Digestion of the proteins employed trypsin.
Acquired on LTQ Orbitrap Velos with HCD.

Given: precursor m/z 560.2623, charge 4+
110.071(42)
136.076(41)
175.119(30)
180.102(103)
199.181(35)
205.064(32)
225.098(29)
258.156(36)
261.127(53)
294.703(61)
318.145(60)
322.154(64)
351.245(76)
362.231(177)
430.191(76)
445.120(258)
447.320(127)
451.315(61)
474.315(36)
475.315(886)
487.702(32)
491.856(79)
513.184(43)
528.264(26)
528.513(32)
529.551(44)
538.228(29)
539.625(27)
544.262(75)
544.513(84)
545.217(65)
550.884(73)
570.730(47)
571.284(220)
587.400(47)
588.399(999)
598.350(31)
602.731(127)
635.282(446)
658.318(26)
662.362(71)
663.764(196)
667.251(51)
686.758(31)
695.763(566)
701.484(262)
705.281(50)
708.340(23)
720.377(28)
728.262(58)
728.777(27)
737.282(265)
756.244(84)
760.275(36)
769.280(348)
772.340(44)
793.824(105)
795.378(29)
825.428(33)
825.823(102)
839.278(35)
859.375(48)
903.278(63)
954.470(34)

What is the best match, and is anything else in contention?
(+304.21)-GIIIM(+15.99)GEDDDSHPSEM(+15.99)R 0.99

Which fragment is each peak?
- 588.399: b3
- 475.315: b2
- 695.763: y12²⁺
- 635.282: y5
- 769.280: y13²⁺
- 737.282: y13-CH4SO²⁺
- 701.484: b4
- 571.284: y5-CH4SO
- 663.764: y12-CH4SO²⁺
- 362.231: b1
- 602.731: y10²⁺
- 447.320: a2
- 793.824: y14-CH4SO²⁺
- 825.823: y14²⁺
- 544.513: precursor-CH4SO⁴⁺ 13C
- 430.191: y7²⁺
- 544.262: precursor-CH4SO⁴⁺
- 550.884: y14³⁺
- 545.217: y9²⁺
- 322.154: y2
- 318.145: y5²⁺
- 261.127: internal IM(+15.99)
- 667.251: y11²⁺
- 859.375: y7
- 570.730: y10-CH4SO²⁺
- 772.340: y6
- 513.184: y13³⁺
- 110.071: imm(H)
- 760.275: y13-H2O²⁺
- 258.156: y2-CH4SO
- 487.702: y8²⁺
- 205.064: internal M(+15.99)G
- 686.758: y12-H2O²⁺
- 175.119: y1
- 538.228: y4
- 795.378: y7-CH4SO
- 225.098: internal SH
- 708.340: y6-CH4SO

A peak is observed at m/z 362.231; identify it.
mz=362.231; ion=b1; description=the first residue (G), charge 1+

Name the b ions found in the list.
b1, b2, b3 and b4.

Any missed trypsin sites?
No site was missed.